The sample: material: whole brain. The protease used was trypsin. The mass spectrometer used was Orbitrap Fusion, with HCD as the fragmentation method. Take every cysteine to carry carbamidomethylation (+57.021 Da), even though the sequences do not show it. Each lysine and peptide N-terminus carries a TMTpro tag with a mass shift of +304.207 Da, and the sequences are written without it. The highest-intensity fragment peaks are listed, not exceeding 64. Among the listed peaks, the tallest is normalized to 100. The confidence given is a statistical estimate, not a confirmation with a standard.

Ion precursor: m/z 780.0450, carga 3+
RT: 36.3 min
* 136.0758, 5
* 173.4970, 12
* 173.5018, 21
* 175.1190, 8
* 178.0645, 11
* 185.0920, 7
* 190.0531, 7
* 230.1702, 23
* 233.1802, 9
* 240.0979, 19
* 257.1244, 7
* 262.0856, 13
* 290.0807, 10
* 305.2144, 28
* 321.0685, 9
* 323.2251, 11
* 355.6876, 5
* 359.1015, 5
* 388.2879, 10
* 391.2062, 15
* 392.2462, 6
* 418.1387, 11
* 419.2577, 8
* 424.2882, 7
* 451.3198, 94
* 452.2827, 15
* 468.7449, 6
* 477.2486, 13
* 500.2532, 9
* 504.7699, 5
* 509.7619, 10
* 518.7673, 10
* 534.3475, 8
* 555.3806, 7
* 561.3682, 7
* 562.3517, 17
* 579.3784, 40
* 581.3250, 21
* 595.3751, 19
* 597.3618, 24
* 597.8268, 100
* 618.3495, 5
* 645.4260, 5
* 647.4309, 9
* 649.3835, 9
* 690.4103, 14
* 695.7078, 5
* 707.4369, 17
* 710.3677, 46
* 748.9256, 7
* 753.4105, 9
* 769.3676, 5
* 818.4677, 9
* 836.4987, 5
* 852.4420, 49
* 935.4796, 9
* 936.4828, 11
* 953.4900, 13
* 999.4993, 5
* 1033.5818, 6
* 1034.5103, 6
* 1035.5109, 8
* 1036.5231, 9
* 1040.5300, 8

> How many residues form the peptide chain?
14 residues in total.

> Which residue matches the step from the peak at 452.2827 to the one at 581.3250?
They sit 129.0423 apart, and that matches glutamate (E) (residue mass 129.0426).

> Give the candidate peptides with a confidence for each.
FEEAATTCCEQQQK
Conf.: 0.99

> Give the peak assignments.
y1 (451.3198), b5 (852.4420), b3 (710.3677), y2 (579.3784), tag ion (305.2144), b2 (581.3250), y2-NH3 (562.3517), y3 (707.4369), b1 (452.2827), y3-NH3 (690.4103), b6 (953.4900), CEQ internal (418.1387), b7-H2O (1036.5231), y4-NH3 (818.4677), b6-H2O (935.4796), y2-H2O (561.3682), a1 (424.2882)

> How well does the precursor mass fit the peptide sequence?
theoretical_mz=780.0482; error=-4.0 ppm.

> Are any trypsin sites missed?
No site was missed.

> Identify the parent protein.
Afamin (Afm, P36953), residues 185 to 198.